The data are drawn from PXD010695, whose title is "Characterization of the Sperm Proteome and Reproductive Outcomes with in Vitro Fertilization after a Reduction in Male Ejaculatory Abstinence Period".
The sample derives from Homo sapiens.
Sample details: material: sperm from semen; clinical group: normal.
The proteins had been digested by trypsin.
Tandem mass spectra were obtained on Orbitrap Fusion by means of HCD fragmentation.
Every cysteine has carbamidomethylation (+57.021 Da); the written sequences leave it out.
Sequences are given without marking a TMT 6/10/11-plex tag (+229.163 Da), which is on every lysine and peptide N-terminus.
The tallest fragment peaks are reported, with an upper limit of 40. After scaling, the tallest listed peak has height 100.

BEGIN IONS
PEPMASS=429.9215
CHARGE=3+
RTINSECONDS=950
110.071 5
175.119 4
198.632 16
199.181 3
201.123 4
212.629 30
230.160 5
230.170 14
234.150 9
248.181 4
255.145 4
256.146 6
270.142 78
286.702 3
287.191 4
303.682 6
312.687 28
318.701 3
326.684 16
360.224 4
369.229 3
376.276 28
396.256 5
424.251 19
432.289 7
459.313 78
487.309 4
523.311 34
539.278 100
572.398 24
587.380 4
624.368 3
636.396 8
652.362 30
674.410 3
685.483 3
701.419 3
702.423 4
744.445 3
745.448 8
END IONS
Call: GHDLIM[Oxidation]K - high
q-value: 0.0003
Protein match: DnaJ homolog subfamily A member 4 (DNAJA4, Q8WW22)
Location: 256-262
Protein's organism: Homo sapiens
Neutral mass: 1286.743 Da
Marked peaks:
mz,ion
376.276,y1
523.311,y2
636.396,y3
318.701,y3²⁺
287.191,b1
424.251,b2
212.629,b2²⁺
539.278,b3
270.142,b3²⁺
652.362,b4
326.684,b4²⁺
459.313,y2-CH4SO
572.398,y3-CH4SO
286.702,y3-CH4SO²⁺
685.483,y4-CH4SO
396.256,a2
624.368,a4
110.071,immonium H
230.170,tag ion